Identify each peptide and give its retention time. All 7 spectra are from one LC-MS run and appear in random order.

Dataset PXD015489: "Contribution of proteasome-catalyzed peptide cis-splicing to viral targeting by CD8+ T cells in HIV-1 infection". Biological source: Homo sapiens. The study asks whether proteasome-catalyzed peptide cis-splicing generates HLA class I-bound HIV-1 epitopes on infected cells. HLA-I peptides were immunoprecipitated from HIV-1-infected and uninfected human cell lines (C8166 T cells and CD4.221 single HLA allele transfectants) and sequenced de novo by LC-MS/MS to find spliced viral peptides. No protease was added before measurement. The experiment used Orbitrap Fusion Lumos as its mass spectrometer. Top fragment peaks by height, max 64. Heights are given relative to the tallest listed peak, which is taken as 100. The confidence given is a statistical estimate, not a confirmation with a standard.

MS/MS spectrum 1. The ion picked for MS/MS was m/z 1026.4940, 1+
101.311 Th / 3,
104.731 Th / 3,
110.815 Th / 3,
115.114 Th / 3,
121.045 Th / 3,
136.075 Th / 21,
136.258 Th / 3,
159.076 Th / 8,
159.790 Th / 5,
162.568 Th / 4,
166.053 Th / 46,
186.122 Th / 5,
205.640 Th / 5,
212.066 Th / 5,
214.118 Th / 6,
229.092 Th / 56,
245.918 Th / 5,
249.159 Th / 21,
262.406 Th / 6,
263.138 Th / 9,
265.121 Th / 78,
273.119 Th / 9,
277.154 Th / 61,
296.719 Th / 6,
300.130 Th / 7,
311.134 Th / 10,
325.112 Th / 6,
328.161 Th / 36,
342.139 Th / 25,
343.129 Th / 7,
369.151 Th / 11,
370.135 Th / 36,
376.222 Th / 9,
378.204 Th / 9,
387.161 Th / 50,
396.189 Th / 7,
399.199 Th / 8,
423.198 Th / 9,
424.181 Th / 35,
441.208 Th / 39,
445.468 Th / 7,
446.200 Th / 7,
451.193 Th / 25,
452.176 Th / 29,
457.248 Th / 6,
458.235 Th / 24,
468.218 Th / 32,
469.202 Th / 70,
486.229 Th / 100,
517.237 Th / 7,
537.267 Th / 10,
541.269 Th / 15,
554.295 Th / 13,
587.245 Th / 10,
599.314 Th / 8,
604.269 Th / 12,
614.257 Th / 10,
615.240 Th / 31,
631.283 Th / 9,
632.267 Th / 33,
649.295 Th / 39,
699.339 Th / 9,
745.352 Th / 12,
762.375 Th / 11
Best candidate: SANNVYLVM(ox) (prob. 0.99)
Peak identities:
101.311 Th / 3 ?,
104.731 Th / 3 ?,
110.815 Th / 3 ?,
115.114 Th / 3 ?,
121.045 Th / 3 ?,
136.075 Th / 21 Imm-Y,
136.258 Th / 3 ?,
159.076 Th / 8 b2,
159.790 Th / 5 ?,
162.568 Th / 4 ?,
166.053 Th / 46 y1,
186.122 Th / 5 internal NV-CO,
205.640 Th / 5 ?,
212.066 Th / 5 ?,
214.118 Th / 6 internal NV,
229.092 Th / 56 internal NN,
245.918 Th / 5 ?,
249.159 Th / 21 internal YL-CO,
262.406 Th / 6 ?,
263.138 Th / 9 internal VY,
265.121 Th / 78 y2,
273.119 Th / 9 b3,
277.154 Th / 61 internal YL,
296.719 Th / 6 ?,
300.130 Th / 7 internal ANN,
311.134 Th / 10 ?,
325.112 Th / 6 ?,
328.161 Th / 36 internal NNV,
342.139 Th / 25 ?,
343.129 Th / 7 ?,
369.151 Th / 11 b4-H2O,
370.135 Th / 36 b4-NH3,
376.222 Th / 9 internal VYL,
378.204 Th / 9 y3,
387.161 Th / 50 b4,
396.189 Th / 7 ?,
399.199 Th / 8 internal ANNV,
423.198 Th / 9 ?,
424.181 Th / 35 ?,
441.208 Th / 39 ?,
445.468 Th / 7 ?,
446.200 Th / 7 ?,
451.193 Th / 25 ?,
452.176 Th / 29 ?,
457.248 Th / 6 ?,
458.235 Th / 24 a5,
468.218 Th / 32 b5-H2O,
469.202 Th / 70 b5-NH3,
486.229 Th / 100 b5,
517.237 Th / 7 ?,
537.267 Th / 10 ?,
541.269 Th / 15 y4,
554.295 Th / 13 ?,
587.245 Th / 10 ?,
599.314 Th / 8 ?,
604.269 Th / 12 ?,
614.257 Th / 10 ?,
615.240 Th / 31 ?,
631.283 Th / 9 b6-H2O,
632.267 Th / 33 b6-NH3,
649.295 Th / 39 b6,
699.339 Th / 9 ?,
745.352 Th / 12 b7-NH3,
762.375 Th / 11 b7
Eluted at 68.2 min

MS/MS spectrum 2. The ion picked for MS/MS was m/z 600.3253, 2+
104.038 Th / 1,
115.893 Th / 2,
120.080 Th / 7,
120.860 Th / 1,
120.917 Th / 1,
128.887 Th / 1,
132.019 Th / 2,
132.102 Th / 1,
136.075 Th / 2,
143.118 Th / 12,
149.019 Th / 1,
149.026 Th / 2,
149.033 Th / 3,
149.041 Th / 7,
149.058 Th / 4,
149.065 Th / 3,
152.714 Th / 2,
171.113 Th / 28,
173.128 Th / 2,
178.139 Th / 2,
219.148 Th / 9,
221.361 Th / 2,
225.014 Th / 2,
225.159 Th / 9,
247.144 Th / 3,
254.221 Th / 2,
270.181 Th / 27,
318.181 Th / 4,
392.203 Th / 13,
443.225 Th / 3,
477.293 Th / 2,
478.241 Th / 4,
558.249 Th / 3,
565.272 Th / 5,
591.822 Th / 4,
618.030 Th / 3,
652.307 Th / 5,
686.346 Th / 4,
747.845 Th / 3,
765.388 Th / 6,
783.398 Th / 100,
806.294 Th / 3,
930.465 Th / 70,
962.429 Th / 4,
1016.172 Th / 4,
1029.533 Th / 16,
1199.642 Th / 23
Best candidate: VAVFPKDHSSL (prob. 0.99)
Peak identities:
104.038 Th / 1 ?,
115.893 Th / 2 ?,
120.080 Th / 7 Imm-F,
120.860 Th / 1 ?,
120.917 Th / 1 ?,
128.887 Th / 1 ?,
132.019 Th / 2 ?,
132.102 Th / 1 y1,
136.075 Th / 2 ?,
143.118 Th / 12 a2,
149.019 Th / 1 ?,
149.026 Th / 2 ?,
149.033 Th / 3 ?,
149.041 Th / 7 ?,
149.058 Th / 4 ?,
149.065 Th / 3 ?,
152.714 Th / 2 ?,
171.113 Th / 28 b2,
173.128 Th / 2 ?,
178.139 Th / 2 ?,
219.148 Th / 9 internal VF-CO,
221.361 Th / 2 ?,
225.014 Th / 2 ?,
225.159 Th / 9 ?,
247.144 Th / 3 internal VF,
254.221 Th / 2 ?,
270.181 Th / 27 b3,
318.181 Th / 4 internal AVF,
392.203 Th / 13 y7²⁺,
443.225 Th / 3 y4,
477.293 Th / 2 ?,
478.241 Th / 4 internal PKDH,
558.249 Th / 3 y5,
565.272 Th / 5 internal PKDHS,
591.822 Th / 4 ?,
618.030 Th / 3 ?,
652.307 Th / 5 internal PKDHSS,
686.346 Th / 4 y6,
747.845 Th / 3 ?,
765.388 Th / 6 y7-H2O,
783.398 Th / 100 y7,
806.294 Th / 3 ?,
930.465 Th / 70 y8,
962.429 Th / 4 ?,
1016.172 Th / 4 ?,
1029.533 Th / 16 y9,
1199.642 Th / 23 p
Eluted at 53.7 min

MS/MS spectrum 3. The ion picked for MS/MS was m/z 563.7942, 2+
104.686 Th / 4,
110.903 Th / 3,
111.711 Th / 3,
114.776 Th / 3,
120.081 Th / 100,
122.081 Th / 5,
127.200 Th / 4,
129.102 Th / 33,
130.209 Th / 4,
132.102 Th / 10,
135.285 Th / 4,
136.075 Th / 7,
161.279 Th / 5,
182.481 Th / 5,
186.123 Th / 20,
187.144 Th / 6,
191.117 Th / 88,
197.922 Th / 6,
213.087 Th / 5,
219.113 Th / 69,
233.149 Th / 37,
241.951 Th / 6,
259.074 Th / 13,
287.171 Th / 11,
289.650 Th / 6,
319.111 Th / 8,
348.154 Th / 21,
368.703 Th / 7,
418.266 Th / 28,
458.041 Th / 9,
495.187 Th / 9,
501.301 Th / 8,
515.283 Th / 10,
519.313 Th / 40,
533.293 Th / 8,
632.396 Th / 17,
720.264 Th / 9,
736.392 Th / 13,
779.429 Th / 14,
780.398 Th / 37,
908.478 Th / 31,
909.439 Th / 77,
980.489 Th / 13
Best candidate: FAEM(ox)LTGKTL (prob. 0.99)
Peak identities:
104.686 Th / 4 ?,
110.903 Th / 3 ?,
111.711 Th / 3 ?,
114.776 Th / 3 ?,
120.081 Th / 100 Imm-F,
122.081 Th / 5 ?,
127.200 Th / 4 ?,
129.102 Th / 33 ?,
130.209 Th / 4 ?,
132.102 Th / 10 y1,
135.285 Th / 4 ?,
136.075 Th / 7 ?,
161.279 Th / 5 ?,
182.481 Th / 5 ?,
186.123 Th / 20 internal GK,
187.144 Th / 6 ?,
191.117 Th / 88 a2,
197.922 Th / 6 ?,
213.087 Th / 5 ?,
219.113 Th / 69 b2,
233.149 Th / 37 y2,
241.951 Th / 6 ?,
259.074 Th / 13 ?,
287.171 Th / 11 internal TGK,
289.650 Th / 6 ?,
319.111 Th / 8 ?,
348.154 Th / 21 b3,
368.703 Th / 7 ?,
418.266 Th / 28 y4,
458.041 Th / 9 ?,
495.187 Th / 9 b4,
501.301 Th / 8 y5-H2O,
515.283 Th / 10 ?,
519.313 Th / 40 y5,
533.293 Th / 8 ?,
632.396 Th / 17 y6,
720.264 Th / 9 ?,
736.392 Th / 13 ?,
779.429 Th / 14 y7,
780.398 Th / 37 ?,
908.478 Th / 31 y8,
909.439 Th / 77 ?,
980.489 Th / 13 ?
Eluted at 65.4 min

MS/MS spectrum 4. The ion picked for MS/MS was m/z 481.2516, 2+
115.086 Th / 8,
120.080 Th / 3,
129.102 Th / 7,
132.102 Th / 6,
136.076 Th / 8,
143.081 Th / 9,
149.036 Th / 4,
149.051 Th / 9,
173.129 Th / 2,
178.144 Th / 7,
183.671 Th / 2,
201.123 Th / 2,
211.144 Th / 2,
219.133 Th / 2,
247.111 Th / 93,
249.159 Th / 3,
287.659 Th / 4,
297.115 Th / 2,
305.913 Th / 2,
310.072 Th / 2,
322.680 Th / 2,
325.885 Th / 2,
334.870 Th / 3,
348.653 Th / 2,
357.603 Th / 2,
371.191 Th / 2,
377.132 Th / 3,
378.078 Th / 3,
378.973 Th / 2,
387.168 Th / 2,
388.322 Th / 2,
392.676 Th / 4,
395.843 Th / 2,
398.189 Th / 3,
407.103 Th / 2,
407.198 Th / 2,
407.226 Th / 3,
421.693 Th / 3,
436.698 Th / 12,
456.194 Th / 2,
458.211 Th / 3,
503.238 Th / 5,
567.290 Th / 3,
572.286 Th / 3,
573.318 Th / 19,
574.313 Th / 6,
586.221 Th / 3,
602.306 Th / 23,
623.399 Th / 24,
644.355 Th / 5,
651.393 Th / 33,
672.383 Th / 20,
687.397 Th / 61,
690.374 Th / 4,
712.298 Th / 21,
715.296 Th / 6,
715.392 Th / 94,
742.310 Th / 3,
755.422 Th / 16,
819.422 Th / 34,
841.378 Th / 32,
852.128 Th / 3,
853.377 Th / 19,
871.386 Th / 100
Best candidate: AAM(ox)GRVLPM (prob. 0.99)
Peak identities:
115.086 Th / 8 a2,
120.080 Th / 3 ?,
129.102 Th / 7 ?,
132.102 Th / 6 ?,
136.076 Th / 8 ?,
143.081 Th / 9 b2,
149.036 Th / 4 ?,
149.051 Th / 9 ?,
173.129 Th / 2 ?,
178.144 Th / 7 ?,
183.671 Th / 2 ?,
201.123 Th / 2 ?,
211.144 Th / 2 ?,
219.133 Th / 2 ?,
247.111 Th / 93 y2,
249.159 Th / 3 ?,
287.659 Th / 4 ?,
297.115 Th / 2 ?,
305.913 Th / 2 ?,
310.072 Th / 2 ?,
322.680 Th / 2 ?,
325.885 Th / 2 ?,
334.870 Th / 3 ?,
348.653 Th / 2 ?,
357.603 Th / 2 ?,
371.191 Th / 2 ?,
377.132 Th / 3 ?,
378.078 Th / 3 ?,
378.973 Th / 2 ?,
387.168 Th / 2 ?,
388.322 Th / 2 ?,
392.676 Th / 4 ?,
395.843 Th / 2 ?,
398.189 Th / 3 ?,
407.103 Th / 2 ?,
407.198 Th / 2 ?,
407.226 Th / 3 ?,
421.693 Th / 3 ?,
436.698 Th / 12 ?,
456.194 Th / 2 ?,
458.211 Th / 3 ?,
503.238 Th / 5 b5,
567.290 Th / 3 ?,
572.286 Th / 3 ?,
573.318 Th / 19 ?,
574.313 Th / 6 a6,
586.221 Th / 3 ?,
602.306 Th / 23 b6,
623.399 Th / 24 ?,
644.355 Th / 5 ?,
651.393 Th / 33 b7-CH4SO,
672.383 Th / 20 y6,
687.397 Th / 61 a7,
690.374 Th / 4 ?,
712.298 Th / 21 ?,
715.296 Th / 6 ?,
715.392 Th / 94 b7,
742.310 Th / 3 ?,
755.422 Th / 16 y7-CH4SO,
819.422 Th / 34 y7,
841.378 Th / 32 ?,
852.128 Th / 3 ?,
853.377 Th / 19 ?,
871.386 Th / 100 ?
Eluted at 53.3 min

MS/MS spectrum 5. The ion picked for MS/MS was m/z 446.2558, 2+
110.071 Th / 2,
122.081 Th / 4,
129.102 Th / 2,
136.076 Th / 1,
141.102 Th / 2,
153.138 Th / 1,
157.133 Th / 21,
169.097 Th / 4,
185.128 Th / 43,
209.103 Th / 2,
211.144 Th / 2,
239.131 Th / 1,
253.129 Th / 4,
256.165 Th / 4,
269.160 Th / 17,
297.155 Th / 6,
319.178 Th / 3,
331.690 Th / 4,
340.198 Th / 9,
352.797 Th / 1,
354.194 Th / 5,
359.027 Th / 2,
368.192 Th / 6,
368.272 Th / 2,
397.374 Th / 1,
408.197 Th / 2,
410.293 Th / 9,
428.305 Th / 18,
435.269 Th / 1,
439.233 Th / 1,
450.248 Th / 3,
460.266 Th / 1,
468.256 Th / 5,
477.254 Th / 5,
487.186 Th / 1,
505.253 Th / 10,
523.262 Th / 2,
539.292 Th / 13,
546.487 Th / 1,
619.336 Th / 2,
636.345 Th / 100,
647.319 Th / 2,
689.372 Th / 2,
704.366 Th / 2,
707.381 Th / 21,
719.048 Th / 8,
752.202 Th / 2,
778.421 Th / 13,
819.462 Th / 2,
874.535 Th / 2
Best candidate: LAAPAQAHL (prob. 0.99)
Peak identities:
110.071 Th / 2 Imm-H,
122.081 Th / 4 ?,
129.102 Th / 2 ?,
136.076 Th / 1 ?,
141.102 Th / 2 internal AP-CO,
153.138 Th / 1 ?,
157.133 Th / 21 a2,
169.097 Th / 4 internal AP,
185.128 Th / 43 b2,
209.103 Th / 2 internal AH,
211.144 Th / 2 ?,
239.131 Th / 1 ?,
253.129 Th / 4 ?,
256.165 Th / 4 b3,
269.160 Th / 17 y2,
297.155 Th / 6 internal PAQ,
319.178 Th / 3 ?,
331.690 Th / 4 ?,
340.198 Th / 9 y3,
352.797 Th / 1 ?,
354.194 Th / 5 y7²⁺,
359.027 Th / 2 ?,
368.192 Th / 6 internal APAQ,
368.272 Th / 2 ?,
397.374 Th / 1 ?,
408.197 Th / 2 internal AQAH,
410.293 Th / 9 ?,
428.305 Th / 18 ?,
435.269 Th / 1 ?,
439.233 Th / 1 ?,
450.248 Th / 3 y4-H2O,
460.266 Th / 1 ?,
468.256 Th / 5 y4,
477.254 Th / 5 ?,
487.186 Th / 1 ?,
505.253 Th / 10 internal PAQAH,
523.262 Th / 2 ?,
539.292 Th / 13 y5,
546.487 Th / 1 ?,
619.336 Th / 2 ?,
636.345 Th / 100 y6,
647.319 Th / 2 ?,
689.372 Th / 2 ?,
704.366 Th / 2 ?,
707.381 Th / 21 y7,
719.048 Th / 8 ?,
752.202 Th / 2 ?,
778.421 Th / 13 y8,
819.462 Th / 2 ?,
874.535 Th / 2 ?
Eluted at 51.2 min

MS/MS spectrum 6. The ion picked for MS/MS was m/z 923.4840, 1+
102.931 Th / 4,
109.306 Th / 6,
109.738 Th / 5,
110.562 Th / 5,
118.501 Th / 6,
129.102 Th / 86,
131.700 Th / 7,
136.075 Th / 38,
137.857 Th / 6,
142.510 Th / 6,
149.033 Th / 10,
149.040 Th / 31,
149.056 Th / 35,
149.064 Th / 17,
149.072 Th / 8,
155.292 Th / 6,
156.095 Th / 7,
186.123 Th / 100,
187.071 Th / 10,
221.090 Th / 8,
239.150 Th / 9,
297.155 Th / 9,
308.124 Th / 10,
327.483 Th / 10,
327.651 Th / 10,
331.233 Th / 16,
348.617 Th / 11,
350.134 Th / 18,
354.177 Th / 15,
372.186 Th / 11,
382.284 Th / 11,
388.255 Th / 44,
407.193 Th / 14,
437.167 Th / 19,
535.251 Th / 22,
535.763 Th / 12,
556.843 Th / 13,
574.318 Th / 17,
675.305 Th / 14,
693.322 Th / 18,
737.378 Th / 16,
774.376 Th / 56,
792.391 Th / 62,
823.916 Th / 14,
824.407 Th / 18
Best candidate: VSYGEGKAL (prob. 0.99)
Peak identities:
102.931 Th / 4 ?,
109.306 Th / 6 ?,
109.738 Th / 5 ?,
110.562 Th / 5 ?,
118.501 Th / 6 ?,
129.102 Th / 86 ?,
131.700 Th / 7 ?,
136.075 Th / 38 Imm-Y,
137.857 Th / 6 ?,
142.510 Th / 6 ?,
149.033 Th / 10 ?,
149.040 Th / 31 ?,
149.056 Th / 35 ?,
149.064 Th / 17 ?,
149.072 Th / 8 ?,
155.292 Th / 6 ?,
156.095 Th / 7 ?,
186.123 Th / 100 ?,
187.071 Th / 10 ?,
221.090 Th / 8 ?,
239.150 Th / 9 ?,
297.155 Th / 9 ?,
308.124 Th / 10 internal SYG,
327.483 Th / 10 ?,
327.651 Th / 10 ?,
331.233 Th / 16 y3,
348.617 Th / 11 ?,
350.134 Th / 18 internal YGE,
354.177 Th / 15 ?,
372.186 Th / 11 internal GEGK,
382.284 Th / 11 ?,
388.255 Th / 44 y4,
407.193 Th / 14 b4,
437.167 Th / 19 internal SYGE,
535.251 Th / 22 ?,
535.763 Th / 12 ?,
556.843 Th / 13 ?,
574.318 Th / 17 y6,
675.305 Th / 14 ?,
693.322 Th / 18 ?,
737.378 Th / 16 y7,
774.376 Th / 56 b8-H2O,
792.391 Th / 62 b8,
823.916 Th / 14 ?,
824.407 Th / 18 y8
Eluted at 41.3 min

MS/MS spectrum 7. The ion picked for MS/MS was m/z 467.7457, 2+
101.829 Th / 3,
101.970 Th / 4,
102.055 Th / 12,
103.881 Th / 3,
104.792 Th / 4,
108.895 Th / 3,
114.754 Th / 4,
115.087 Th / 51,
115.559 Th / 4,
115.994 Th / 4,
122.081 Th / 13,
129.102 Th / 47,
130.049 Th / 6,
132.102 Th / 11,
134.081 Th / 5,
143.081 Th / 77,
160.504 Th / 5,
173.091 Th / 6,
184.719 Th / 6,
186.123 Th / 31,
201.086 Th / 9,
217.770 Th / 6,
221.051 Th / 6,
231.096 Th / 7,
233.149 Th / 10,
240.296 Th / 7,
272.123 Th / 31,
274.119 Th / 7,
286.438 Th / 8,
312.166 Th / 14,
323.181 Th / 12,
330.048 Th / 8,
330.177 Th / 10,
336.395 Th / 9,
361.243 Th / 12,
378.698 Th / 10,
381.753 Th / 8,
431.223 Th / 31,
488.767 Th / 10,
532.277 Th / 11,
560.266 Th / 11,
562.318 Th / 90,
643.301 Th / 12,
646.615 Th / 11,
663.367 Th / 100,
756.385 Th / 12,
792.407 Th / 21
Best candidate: AAETGSGKTL (prob. 0.99)
Peak identities:
101.829 Th / 3 ?,
101.970 Th / 4 ?,
102.055 Th / 12 Imm-E,
103.881 Th / 3 ?,
104.792 Th / 4 ?,
108.895 Th / 3 ?,
114.754 Th / 4 ?,
115.087 Th / 51 a2,
115.559 Th / 4 ?,
115.994 Th / 4 ?,
122.081 Th / 13 ?,
129.102 Th / 47 ?,
130.049 Th / 6 ?,
132.102 Th / 11 y1,
134.081 Th / 5 ?,
143.081 Th / 77 b2,
160.504 Th / 5 ?,
173.091 Th / 6 internal AE-CO,
184.719 Th / 6 ?,
186.123 Th / 31 internal GK,
201.086 Th / 9 internal AE,
217.770 Th / 6 ?,
221.051 Th / 6 ?,
231.096 Th / 7 internal ET,
233.149 Th / 10 y2,
240.296 Th / 7 ?,
272.123 Th / 31 b3,
274.119 Th / 7 ?,
286.438 Th / 8 ?,
312.166 Th / 14 ?,
323.181 Th / 12 y7-H2O²⁺,
330.048 Th / 8 ?,
330.177 Th / 10 internal GSGK,
336.395 Th / 9 ?,
361.243 Th / 12 y3,
378.698 Th / 10 ?,
381.753 Th / 8 ?,
431.223 Th / 31 ?,
488.767 Th / 10 ?,
532.277 Th / 11 ?,
560.266 Th / 11 ?,
562.318 Th / 90 y6,
643.301 Th / 12 ?,
646.615 Th / 11 ?,
663.367 Th / 100 y7,
756.385 Th / 12 ?,
792.407 Th / 21 y8
Eluted at 26.0 min